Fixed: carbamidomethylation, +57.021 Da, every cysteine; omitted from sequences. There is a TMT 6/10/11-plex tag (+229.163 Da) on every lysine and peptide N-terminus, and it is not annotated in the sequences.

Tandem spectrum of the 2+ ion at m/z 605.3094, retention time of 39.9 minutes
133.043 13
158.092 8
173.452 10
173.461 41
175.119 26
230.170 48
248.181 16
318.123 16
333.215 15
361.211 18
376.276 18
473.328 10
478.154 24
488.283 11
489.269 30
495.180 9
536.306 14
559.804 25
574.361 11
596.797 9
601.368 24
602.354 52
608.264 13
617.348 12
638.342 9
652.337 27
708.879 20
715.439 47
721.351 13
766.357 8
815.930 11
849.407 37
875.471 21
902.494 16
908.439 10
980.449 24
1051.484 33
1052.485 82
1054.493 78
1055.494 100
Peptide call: MQIICCR
ID confidence: 99%
Also possible: none found
Theoretical neutral mass: 1208.6031 Da
Precursor error: +1.0 ppm
Matched intensity: 41%
Bond coverage: 6 of 6
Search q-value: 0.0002
Protein match: Acrosomal protein SP-10 (ACRV1, P26436)
Residues: 251-257
Protein's organism: Homo sapiens
Precursor neutral mass: 1208.604 Da
Order taken from the database: none
Assignments: y1 = 175.119; y3 = 495.180; y4 = 608.264; y5 = 721.351; y6 = 849.407; b1 = 361.211; b2 = 489.269; b3 = 602.354; b4 = 715.439; b5 = 875.471; y1-17 = 158.092; y2-17 = 318.123; y3-17 = 478.154; a1 = 333.215; a3 = 574.361; precursor-17^2 = 596.797; C(cam) immonium = 133.043; intact tag = 230.170

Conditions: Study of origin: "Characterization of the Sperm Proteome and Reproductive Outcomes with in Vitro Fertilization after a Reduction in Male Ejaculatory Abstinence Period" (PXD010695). The origin of the sample is Homo sapiens. Recorded for this sample: material: sperm from semen; clinical group: normal. The peptides result from digestion with trypsin. Spectra were acquired by HCD fragmentation; the instrument was Orbitrap Fusion.